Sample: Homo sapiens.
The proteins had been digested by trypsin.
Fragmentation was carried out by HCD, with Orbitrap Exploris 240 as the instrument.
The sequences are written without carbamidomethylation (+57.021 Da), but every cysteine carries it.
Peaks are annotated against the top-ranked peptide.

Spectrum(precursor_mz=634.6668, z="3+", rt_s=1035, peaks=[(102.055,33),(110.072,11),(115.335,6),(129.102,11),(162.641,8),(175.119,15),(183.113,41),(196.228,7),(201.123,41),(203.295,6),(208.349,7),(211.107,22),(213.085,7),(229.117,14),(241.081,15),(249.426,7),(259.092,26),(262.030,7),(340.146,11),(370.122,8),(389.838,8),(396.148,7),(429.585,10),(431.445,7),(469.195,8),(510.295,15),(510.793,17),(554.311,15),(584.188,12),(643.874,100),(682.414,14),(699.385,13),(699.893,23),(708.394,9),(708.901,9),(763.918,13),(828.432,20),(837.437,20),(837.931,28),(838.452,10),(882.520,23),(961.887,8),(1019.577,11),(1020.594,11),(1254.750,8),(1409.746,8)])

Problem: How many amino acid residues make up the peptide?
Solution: 16 residues.

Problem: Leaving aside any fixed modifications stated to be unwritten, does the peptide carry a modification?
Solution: No.

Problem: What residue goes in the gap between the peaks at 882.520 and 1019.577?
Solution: That is a gap of 137.057, so it matches histidine (H) (residue mass 137.059).

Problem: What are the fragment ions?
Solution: 102.055 a1; 110.072 H immonium; 175.119 y1; 201.123 a2; 211.107 b2-H2O; 229.117 b2; 241.081 internal EE-H2O; 259.092 internal EE; 340.146 b3-H2O; 469.195 b4-H2O; 510.295 y8++; 510.793 y8++ isotope; 554.311 y4; 643.874 y11++; 682.414 y5; 699.385 y12-H2O++; 708.394 y12++; 708.901 y12++ isotope; 763.918 y13-H2O++; 828.432 y14-H2O++; 837.437 y14++; 837.931 y14++ isotope; 882.520 y7; 1019.577 y8

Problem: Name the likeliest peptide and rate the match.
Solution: EVEEEPGIHSLKHNKR
Probability: 99%
Runners-up: n/a

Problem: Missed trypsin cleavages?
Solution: 2 found, after K12 and K15.

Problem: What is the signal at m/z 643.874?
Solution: The ion observed at m/z 643.874 is y11++. It represents the last 11 residues (PGIHSLKHNKR), charge 2+.